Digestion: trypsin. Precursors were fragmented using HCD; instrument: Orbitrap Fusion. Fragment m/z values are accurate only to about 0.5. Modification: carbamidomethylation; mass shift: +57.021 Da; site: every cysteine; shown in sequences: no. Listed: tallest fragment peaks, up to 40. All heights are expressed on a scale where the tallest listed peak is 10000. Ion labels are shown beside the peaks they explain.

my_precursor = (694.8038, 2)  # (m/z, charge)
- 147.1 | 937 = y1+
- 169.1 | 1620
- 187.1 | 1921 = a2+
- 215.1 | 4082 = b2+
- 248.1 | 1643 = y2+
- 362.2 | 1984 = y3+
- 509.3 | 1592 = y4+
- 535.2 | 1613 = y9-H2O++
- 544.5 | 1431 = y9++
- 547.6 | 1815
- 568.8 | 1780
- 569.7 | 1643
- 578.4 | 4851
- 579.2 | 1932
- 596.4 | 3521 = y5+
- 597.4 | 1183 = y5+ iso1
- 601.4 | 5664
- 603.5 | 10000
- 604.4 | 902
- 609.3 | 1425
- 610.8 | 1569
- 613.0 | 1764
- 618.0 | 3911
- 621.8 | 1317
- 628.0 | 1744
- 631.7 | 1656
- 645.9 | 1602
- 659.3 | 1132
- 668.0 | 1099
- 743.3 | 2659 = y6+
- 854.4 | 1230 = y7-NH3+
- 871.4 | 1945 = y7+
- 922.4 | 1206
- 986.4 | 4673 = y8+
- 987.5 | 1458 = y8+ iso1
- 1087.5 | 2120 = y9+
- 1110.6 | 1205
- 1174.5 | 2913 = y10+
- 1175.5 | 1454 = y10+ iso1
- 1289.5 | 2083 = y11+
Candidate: VDSTDQM[Oxidation]SFNTK (almost certain)
Calculated monoisotopic mass: 1387.5926 Da
Intensity explained: 45%
Backbone bonds with an ion: 11 of 11
Neutral mass: 1387.593 Da
Termini: one end was not made by the enzyme
Residues the ladder does not order: none